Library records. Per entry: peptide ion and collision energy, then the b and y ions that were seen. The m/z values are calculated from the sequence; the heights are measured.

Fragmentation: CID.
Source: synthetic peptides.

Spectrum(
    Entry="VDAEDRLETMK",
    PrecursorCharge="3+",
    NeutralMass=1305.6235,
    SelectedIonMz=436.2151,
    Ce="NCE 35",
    mz_values=[215.103, 389.218, 415.182, 446.731, 511.253, 546.771, 604.285],
    intensity_values=[110, 10, 10, 90, 70, 999, 779],
    ion=["b2", "y6^2+", "b4", "y7^2+", "y8^2+", "y9^2+", "y10^2+"]
)

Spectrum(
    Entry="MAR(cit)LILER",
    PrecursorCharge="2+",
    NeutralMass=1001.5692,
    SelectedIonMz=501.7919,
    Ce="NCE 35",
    mz_values=[175.119, 203.085, 265.668, 304.162, 322.211, 360.170, 400.753, 414.736, 417.246, 436.272, 473.254, 530.330, 586.338, 643.414, 699.422, 800.499, 828.465, 871.536],
    intensity_values=[170, 160, 10, 230, 10, 410, 300, 30, 569, 120, 999, 500, 140, 849, 60, 200, 60, 80],
    ion=["y1", "b2", "y4^2+", "y2", "y5^2+", "b3", "y6^2+", "b7^2+", "y3", "y7^2+", "b4", "y4", "b5", "y5", "b6", "y6", "b7", "y7"]
)

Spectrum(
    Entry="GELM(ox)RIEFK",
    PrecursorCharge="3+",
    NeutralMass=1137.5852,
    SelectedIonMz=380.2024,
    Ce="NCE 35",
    mz_values=[187.071, 294.181, 300.155, 302.150, 346.708, 358.692, 420.226, 423.224, 447.191, 476.768],
    intensity_values=[190, 50, 20, 10, 50, 70, 120, 40, 20, 999],
    ion=["b2", "y2", "b3", "b5^2+", "y5^2+", "b6^2+", "y6^2+", "y3", "b4", "y7^2+"]
)

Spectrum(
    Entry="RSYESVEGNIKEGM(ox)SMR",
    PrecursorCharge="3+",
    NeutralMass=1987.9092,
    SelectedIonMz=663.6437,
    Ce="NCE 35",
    mz_values=[244.140, 299.128, 306.159, 312.143, 361.677, 393.191, 407.204, 426.198, 427.697, 454.709, 484.239, 511.731, 536.246, 540.227, 541.260, 568.273, 569.771, 597.248, 623.278, 632.320, 634.292, 683.826, 696.841, 722.347, 725.352, 726.291, 727.342, 791.864, 798.870, 842.386, 851.389, 854.386, 873.395, 907.906, 908.411, 916.911, 967.470, 1022.454, 1081.513, 1135.538, 1138.534, 1263.633, 1267.577],
    intensity_values=[30, 10, 20, 20, 10, 70, 30, 20, 340, 10, 180, 110, 190, 70, 130, 200, 709, 480, 330, 150, 80, 30, 390, 360, 40, 999, 569, 170, 60, 50, 809, 709, 40, 60, 210, 160, 80, 629, 20, 509, 50, 50, 30],
    ion=["b2", "y5^2+", "y2", "b5^2+", "b6^2+", "y3", "b3", "b7^2+", "y7^2+", "b8^2+", "y8^2+", "b9^2+", "b4", "y4", "y9^2+", "b10^2+", "y10^2+", "y5", "b5", "b11^2+", "y11^2+", "y12^2+", "b12^2+", "b6", "b13^2+", "y6", "y13^2+", "y14^2+", "b14^2+", "b15^2+", "b7", "y7", "y15^2+", "b16^2+", "b8", "y16^2+", "y8", "b9", "y9", "b10", "y10", "b11", "y11"]
)

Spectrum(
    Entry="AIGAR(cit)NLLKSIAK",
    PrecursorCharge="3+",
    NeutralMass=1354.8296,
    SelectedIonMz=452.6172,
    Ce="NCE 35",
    mz_values=[185.128, 386.768, 418.266, 513.309, 522.332, 546.361, 557.851, 584.315, 586.362, 605.369, 642.904, 659.445, 697.399, 810.483],
    intensity_values=[30, 80, 30, 20, 20, 30, 10, 60, 999, 20, 30, 10, 20, 30],
    ion=["b2", "y7^2+", "y4", "b10^2+", "y9^2+", "y5", "y10^2+", "b6", "y11^2+", "b12^2+", "y12^2+", "y6", "b7", "b8"]
)

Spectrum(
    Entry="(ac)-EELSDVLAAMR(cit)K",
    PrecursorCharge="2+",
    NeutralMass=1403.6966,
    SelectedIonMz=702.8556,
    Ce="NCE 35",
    mz_values=[301.103, 304.198, 345.702, 395.236, 414.187, 435.238, 501.219, 506.276, 577.313, 616.246, 617.329, 629.803, 690.397, 715.314, 789.465, 828.399, 899.436, 904.492, 970.473, 991.524, 1101.513, 1258.598],
    intensity_values=[80, 110, 90, 120, 260, 450, 160, 529, 569, 410, 190, 180, 300, 210, 310, 999, 839, 230, 679, 150, 180, 450],
    ion=["b2", "y2", "y6^2+", "y7^2+", "b3", "y3", "b4", "y4", "y5", "b5", "y11^2+", "b11^2+", "y6", "b6", "y7", "b7", "b8", "y8", "b9", "y9", "b10", "b11"]
)